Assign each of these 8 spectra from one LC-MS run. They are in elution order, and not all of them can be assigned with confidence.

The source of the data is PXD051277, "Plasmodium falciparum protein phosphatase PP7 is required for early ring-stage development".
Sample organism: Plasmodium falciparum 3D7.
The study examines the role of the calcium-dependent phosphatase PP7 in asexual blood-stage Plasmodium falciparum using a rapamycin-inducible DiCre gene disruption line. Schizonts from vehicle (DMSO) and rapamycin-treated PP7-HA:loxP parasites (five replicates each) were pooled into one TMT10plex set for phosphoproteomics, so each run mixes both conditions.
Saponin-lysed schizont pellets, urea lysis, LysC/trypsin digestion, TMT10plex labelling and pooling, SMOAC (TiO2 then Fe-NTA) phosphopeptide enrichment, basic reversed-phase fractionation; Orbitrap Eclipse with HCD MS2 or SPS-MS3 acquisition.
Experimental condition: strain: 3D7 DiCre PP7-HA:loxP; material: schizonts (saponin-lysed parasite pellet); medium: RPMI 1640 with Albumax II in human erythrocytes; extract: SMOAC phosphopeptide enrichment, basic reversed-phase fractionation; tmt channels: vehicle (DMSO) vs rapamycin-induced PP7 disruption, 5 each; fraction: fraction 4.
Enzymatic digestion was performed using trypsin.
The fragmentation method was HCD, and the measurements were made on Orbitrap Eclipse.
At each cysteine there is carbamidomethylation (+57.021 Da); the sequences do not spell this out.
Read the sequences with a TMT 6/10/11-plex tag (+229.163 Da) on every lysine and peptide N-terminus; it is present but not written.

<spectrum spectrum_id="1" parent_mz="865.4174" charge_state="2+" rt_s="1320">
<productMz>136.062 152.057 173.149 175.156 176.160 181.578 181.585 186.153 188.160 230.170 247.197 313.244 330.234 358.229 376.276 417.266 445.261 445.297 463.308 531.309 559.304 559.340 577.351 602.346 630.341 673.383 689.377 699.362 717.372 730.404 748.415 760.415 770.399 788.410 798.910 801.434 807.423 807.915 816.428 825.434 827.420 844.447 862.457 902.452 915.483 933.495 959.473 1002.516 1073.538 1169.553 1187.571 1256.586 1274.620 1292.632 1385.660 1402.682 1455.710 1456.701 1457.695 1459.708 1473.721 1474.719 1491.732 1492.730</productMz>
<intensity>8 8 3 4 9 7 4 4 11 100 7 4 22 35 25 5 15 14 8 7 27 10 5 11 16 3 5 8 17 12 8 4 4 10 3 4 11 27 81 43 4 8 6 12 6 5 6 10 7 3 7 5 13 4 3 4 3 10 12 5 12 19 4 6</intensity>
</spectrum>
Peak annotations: 376.28 y1, 358.23 b1, 445.26 b2, 559.30 b3, 630.34 b4, 717.37 b5, 788.41 b6, 902.45 b7, 959.47 b8, 445.30 y2-H3PO4, 559.34 y3-H3PO4, 673.38 y4-H3PO4, 730.40 y5-H3PO4, 844.45 y6-H3PO4, 915.48 y7-H3PO4, 1002.52 y8-H3PO4, 1274.62 y11-H3PO4, 699.36 b5-H2O, 770.40 b6-H2O, 1169.55 b10-H2O, 1256.59 b11-H3PO4, 330.23 a1, 417.27 a2, 531.31 a3, 602.35 a4, 689.38 a5, 760.42 a6, 816.43 prec-H3PO4 2+, 230.17 whole tag
Possible sequences: {"QSNASANGNNS(ph)K": "99%"}
Intensity explained: 63% | Residues whose order the peaks leave open: N9-S11

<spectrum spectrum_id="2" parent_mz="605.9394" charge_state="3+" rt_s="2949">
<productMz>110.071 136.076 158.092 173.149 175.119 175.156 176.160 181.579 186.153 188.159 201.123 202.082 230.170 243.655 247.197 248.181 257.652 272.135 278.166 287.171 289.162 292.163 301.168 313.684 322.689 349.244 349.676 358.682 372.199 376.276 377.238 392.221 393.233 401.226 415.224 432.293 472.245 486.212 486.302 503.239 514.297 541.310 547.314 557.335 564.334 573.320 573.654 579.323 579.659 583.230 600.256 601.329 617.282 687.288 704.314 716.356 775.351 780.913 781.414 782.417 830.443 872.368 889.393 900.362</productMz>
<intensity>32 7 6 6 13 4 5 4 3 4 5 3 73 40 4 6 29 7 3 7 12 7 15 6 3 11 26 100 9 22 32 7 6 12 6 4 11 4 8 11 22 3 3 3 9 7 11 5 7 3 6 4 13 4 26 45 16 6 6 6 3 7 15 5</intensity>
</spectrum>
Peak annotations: 175.12 y1, 289.16 y2, 377.24 b1, 514.30 b2, 257.65 b2 2+, 601.33 b3, 301.17 b3 2+, 716.36 b4, 358.68 b4 2+, 415.22 b5 2+, 472.25 b6 2+, 158.09 y1-NH3, 272.14 y2-NH3, 372.20 y3-H3PO4, 503.24 y4-H3PO4, 617.28 y5-H3PO4, 704.31 y6-H3PO4, 775.35 y7-H3PO4, 889.39 y8-H3PO4, 292.16 b3-H2O 2+, 349.68 b4-H2O 2+, 349.24 a1, 486.30 a2, 202.08 internal-SN, 110.07 imm. H, 230.17 whole tag
Possible sequences: {"FHSDINASNMT(ph)NR": "99%"}
Intensity explained: 68% | Residues whose order the peaks leave open: A7-T11

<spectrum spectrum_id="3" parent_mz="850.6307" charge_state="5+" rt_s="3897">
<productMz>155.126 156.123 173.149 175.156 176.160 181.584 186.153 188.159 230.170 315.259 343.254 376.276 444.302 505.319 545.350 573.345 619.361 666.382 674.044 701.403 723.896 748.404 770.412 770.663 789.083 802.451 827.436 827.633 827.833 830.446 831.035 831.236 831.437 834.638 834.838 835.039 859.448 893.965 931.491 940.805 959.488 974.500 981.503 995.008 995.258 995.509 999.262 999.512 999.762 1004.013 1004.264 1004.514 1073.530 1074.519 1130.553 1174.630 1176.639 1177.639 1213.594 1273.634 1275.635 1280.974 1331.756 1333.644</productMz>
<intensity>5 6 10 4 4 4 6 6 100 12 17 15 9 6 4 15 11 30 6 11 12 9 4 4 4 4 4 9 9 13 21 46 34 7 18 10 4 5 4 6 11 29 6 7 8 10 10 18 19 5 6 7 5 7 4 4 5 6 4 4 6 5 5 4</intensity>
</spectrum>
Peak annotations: 376.28 y1, 505.32 y2, 619.36 y3, 748.40 y4, 974.50 y6, 1331.76 y7, 666.38 y7 2+, 723.90 y8 2+, 674.04 y11 3+, 789.08 y14 3+, 343.25 b1, 444.30 b2, 573.35 b3, 701.40 b4, 830.45 b5, 959.49 b6, 1073.53 b7, 1130.55 b8, 859.45 b11 2+, 1213.59 b9-H2O, 893.97 b12-H3PO4 2+, 315.26 a1, 545.35 a3, 802.45 a5, 931.49 a6, 831.04 prec-H3PO4 5+, 230.17 whole tag, 831.24 prec-H3PO4 5+ iso1, 831.44 prec-H3PO4 5+ iso2
Possible sequences: {"LTEQEENGTKES(ph)SEETKDDKPEENEK": "50%", "LTEQEENGT(ph)KESSEETKDDKPEENEK": "35%", "LTEQEENGTKESS(ph)EETKDDKPEENEK": "10%", "LTEQEENGTKESSEET(ph)KDDKPEENEK": "5%"}

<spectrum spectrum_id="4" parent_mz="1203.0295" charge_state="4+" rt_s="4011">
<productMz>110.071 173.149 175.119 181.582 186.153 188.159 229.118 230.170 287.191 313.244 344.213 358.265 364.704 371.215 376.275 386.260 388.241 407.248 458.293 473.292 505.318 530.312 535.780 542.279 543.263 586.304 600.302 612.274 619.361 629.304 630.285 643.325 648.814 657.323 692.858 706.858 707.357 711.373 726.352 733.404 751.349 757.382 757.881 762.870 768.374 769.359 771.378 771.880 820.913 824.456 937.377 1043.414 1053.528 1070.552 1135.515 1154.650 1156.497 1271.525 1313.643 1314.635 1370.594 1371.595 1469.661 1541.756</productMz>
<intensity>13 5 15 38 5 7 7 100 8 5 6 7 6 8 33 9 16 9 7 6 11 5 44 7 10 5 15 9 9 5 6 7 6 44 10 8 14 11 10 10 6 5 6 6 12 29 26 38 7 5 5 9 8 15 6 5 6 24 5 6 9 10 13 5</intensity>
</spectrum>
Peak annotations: 376.28 y1, 505.32 y2, 619.36 y3, 733.40 y4, 344.21 b1, 364.70 b4 2+, 1070.55 b7, 535.78 b7 2+, 600.30 b8 2+, 1313.64 b9, 657.32 b9 2+, 706.86 b10 2+, 1541.76 b11, 771.38 b11 2+, 820.91 b12 2+, 358.27 y1-H2O, 711.37 b4-NH3, 824.46 b5-NH3, 1053.53 b7-NH3, 648.81 b9-NH3 2+, 762.87 b11-NH3 2+, 110.07 imm. H, 230.17 whole tag, 771.88 b11 2+ iso1, 1314.64 b9 iso1
Possible sequences: {"NRNNINDENVEVIQVEETRS(ph)DYNES(ph)HDETNENNEK": "15%", "NRNNINDENVEVIQVEET(ph)RS(ph)DYNESHDETNENNEK": "15%", "NRNNINDENVEVIQVEETRS(ph)DYNESHDET(ph)NENNEK": "10%", "NRNNINDENVEVIQVEETRS(ph)DY(ph)NESHDETNENNEK": "10%"}

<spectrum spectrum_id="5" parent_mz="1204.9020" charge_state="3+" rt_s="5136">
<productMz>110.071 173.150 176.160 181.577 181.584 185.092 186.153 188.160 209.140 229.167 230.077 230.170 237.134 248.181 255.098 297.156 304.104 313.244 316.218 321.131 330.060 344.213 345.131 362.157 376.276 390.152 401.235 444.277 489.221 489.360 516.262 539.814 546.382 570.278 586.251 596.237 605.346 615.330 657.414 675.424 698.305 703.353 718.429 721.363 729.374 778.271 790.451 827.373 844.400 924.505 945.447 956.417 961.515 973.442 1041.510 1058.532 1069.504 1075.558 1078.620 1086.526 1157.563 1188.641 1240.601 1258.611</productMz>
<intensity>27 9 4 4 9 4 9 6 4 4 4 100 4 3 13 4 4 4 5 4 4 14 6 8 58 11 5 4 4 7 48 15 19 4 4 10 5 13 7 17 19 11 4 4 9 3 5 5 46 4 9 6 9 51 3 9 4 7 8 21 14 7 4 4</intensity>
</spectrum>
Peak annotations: 376.28 y1, 489.36 y2, 546.38 y3, 675.42 y4, 790.45 y5, 961.52 y7, 1075.56 y8, 1188.64 y9, 344.21 b1, 401.24 b2, 516.26 b3, 615.33 b4, 729.37 b5, 844.40 b6, 973.44 b7, 1086.53 b8, 1157.56 b9, 1258.61 b10, 657.41 y4-H2O, 1058.53 y8-NH3, 827.37 b6-NH3, 956.42 b7-NH3, 1069.50 b8-NH3, 1240.60 b10-H2O, 316.22 a1, 945.45 a7, 209.14 internal-HV-CO, 230.08 internal-ND, 237.13 internal-HV, 110.07 imm. H, 230.17 whole tag
Possible sequences: {"NGDVNDEIATTT(ph)SSNHVNM(ox)VLNGNDEGIK": "25%", "NGDVNDEIATTTS(ph)SNHVNM(ox)VLNGNDEGIK": "25%", "NGDVNDEIATTTSS(ph)NHVNM(ox)VLNGNDEGIK": "25%", "NGDVNDEIATT(ph)TSSNHVNM(ox)VLNGNDEGIK": "15%"}

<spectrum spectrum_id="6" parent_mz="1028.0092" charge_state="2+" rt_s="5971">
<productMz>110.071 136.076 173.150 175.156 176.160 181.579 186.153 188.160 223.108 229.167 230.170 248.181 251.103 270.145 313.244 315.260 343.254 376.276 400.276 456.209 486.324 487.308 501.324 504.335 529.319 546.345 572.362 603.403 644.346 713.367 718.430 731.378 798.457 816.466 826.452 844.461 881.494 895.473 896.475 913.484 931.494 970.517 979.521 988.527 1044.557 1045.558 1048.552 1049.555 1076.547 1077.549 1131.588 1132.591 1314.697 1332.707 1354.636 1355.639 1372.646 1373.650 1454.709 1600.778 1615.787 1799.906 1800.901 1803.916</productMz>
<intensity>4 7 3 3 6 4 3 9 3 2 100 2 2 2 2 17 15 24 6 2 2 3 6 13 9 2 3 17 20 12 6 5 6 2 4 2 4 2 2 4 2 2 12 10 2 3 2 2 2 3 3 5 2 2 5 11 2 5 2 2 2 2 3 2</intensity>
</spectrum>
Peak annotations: 376.28 y1, 504.34 y2, 603.40 y3, 718.43 y4, 881.49 y5, 1044.56 y6, 343.25 b1, 400.28 b2, 529.32 b3, 644.35 b4, 731.38 b5, 844.46 b6, 486.32 y2-H2O, 487.31 y2-NH3, 713.37 b5-H2O, 826.45 b6-H2O, 913.48 b7-H3PO4, 1076.55 b8-H3PO4, 1354.64 b10-H3PO4, 315.26 a1, 501.32 a3, 816.47 a6, 136.08 imm. Y, 230.17 whole tag, 1045.56 y6 iso1, 1077.55 b8-H3PO4 iso1
Possible sequences: {"IGEDSIS(ph)YYDVQK": "90%", "IGEDS(ph)ISYYDVQK": "10%"}
Intensity explained: 69% | Residues whose order the peaks leave open: none

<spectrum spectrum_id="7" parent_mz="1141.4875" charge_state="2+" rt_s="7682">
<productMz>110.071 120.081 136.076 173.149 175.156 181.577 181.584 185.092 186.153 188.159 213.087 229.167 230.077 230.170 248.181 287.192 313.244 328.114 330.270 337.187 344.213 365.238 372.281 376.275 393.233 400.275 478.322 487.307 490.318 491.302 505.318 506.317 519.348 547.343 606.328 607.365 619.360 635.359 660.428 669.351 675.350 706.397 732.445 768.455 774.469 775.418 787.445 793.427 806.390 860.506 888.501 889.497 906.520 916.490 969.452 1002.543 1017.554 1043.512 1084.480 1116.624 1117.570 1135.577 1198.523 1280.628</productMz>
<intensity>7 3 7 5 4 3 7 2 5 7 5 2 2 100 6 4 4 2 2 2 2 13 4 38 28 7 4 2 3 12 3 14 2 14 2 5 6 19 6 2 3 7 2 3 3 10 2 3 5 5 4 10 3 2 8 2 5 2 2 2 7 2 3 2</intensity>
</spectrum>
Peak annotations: 376.28 y1, 491.30 y2, 606.33 y3, 393.23 b1, 506.32 b2, 635.36 b3, 706.40 b4, 675.35 y4-H3PO4, 806.39 y5-H3PO4, 969.45 y6-H3PO4, 1084.48 y7-H3PO4, 775.42 b5-H3PO4, 888.50 b6-H3PO4, 1002.54 b7-H3PO4, 1117.57 b8-H3PO4, 1198.52 b8-NH3, 1280.63 b9-H3PO4, 365.24 a1, 478.32 a2, 607.37 a3, 230.08 internal-ND, 136.08 imm. Y, 230.17 whole tag
Possible sequences: {"YLEAS(ph)INDYMS(ph)DDK": "99%"}
Intensity explained: 64% | Residues whose order the peaks leave open: S5-S11

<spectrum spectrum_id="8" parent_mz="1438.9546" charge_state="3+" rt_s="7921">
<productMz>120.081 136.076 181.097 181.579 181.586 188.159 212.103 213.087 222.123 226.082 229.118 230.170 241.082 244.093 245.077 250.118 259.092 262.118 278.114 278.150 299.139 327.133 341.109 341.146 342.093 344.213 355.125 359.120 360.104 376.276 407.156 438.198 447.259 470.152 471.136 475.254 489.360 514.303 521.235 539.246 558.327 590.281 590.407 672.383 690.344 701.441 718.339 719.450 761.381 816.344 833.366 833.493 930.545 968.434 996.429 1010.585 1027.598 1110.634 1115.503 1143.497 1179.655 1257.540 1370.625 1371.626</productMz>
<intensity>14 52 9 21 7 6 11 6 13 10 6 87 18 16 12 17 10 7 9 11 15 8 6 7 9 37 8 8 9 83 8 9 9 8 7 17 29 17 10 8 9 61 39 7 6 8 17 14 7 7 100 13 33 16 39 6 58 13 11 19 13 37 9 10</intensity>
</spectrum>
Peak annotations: 376.28 y1, 489.36 y2, 590.41 y3, 719.45 y4, 833.49 y5, 930.55 y6, 1027.60 y7, 514.30 y7 2+, 344.21 b1, 475.25 b2, 590.28 b3, 718.34 b4, 833.37 b5, 996.43 b6, 1143.50 b7, 1257.54 b8, 1370.63 b9, 701.44 y4-H2O, 1110.63 y8-H3PO4, 816.34 b5-NH3, 447.26 a2, 690.34 a4, 968.43 a6, 1115.50 a7, 212.10 internal-PN, 229.12 internal-EV, 241.08 internal-EE-H2O, 244.09 internal-DQ, 245.08 internal-DE, 250.12 internal-NY-CO, 259.09 internal-EE, 262.12 internal-FN, 278.11 internal-NY, 299.14 internal-YY-CO, 327.13 internal-YY, 341.15 internal-PNE, 342.09 internal-DDE-H2O, 359.12 internal-DQD, 360.10 internal-DDE, 407.16 internal-QDY, 438.20 internal-PPNE, 539.25 internal-PPNET, 120.08 imm. F, 136.08 imm. Y, 230.17 whole tag, 1371.63 b9 iso1
Possible sequences: {"NMDQDYFNIQDDEVEEENYYYCT(ph)PPNETIK": "95%"}
Intensity explained: 86% | Residues whose order the peaks leave open: Q10-T23